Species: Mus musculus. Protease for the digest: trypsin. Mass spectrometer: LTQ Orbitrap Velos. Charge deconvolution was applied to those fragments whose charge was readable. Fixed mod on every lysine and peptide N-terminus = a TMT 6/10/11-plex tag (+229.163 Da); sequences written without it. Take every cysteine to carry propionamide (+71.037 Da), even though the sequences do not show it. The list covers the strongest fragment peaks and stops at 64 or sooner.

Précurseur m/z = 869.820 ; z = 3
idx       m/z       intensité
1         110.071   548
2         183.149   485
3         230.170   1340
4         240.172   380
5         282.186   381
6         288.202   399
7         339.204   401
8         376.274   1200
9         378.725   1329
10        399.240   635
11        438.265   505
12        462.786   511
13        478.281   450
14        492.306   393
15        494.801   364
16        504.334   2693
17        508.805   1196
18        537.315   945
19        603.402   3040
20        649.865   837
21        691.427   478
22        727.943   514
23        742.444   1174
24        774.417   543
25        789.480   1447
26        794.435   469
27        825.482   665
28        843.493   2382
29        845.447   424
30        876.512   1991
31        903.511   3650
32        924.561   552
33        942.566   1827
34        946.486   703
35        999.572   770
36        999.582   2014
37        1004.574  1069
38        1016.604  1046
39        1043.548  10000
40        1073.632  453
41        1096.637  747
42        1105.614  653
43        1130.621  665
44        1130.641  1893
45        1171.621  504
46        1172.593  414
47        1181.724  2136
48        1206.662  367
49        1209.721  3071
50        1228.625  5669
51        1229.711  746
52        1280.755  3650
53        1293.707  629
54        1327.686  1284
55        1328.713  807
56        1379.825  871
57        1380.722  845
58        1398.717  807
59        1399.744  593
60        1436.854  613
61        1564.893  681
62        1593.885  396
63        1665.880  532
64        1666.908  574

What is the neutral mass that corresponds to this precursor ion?
2606.438 Da, obtained as 3 × (m/z − 1.00728).

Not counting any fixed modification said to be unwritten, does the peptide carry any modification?
None to report.

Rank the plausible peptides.
YVIHTVGPIAVGQPTASQAAELR
Conf.: secure, 99%

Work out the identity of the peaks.
- 110.071: imm(H)
- 230.170: tag ion
- 288.202: y2
- 339.204: int. GPIA
- 399.240: y3-H2O
- 462.786: b6-H2O++
- 492.306: b2
- 742.444: b4
- 774.417: y7
- 825.482: b5-H2O
- 843.493: b5
- 845.447: y8
- 924.561: b6-H2O
- 942.566: b6
- 946.486: y9
- 999.582: b7
- 1043.548: y10
- 1096.637: b8
- 1171.621: y11
- 1181.724: a9
- 1209.721: b9
- 1228.625: y12
- 1280.755: b10
- 1327.686: y13
- 1379.825: b11
- 1380.722: y14-H2O
- 1398.717: y14
- 1436.854: b12
- 1564.893: b13
- 1665.880: y17

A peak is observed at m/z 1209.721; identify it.
m/z 1209.721 is b9: the first 9 residues (YVIHTVGPI), charge 1+.

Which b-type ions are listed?
b2, b4, b5, b6, b7, b8, b9, b10, b11, b12 and b13.

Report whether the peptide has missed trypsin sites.
No missed sites.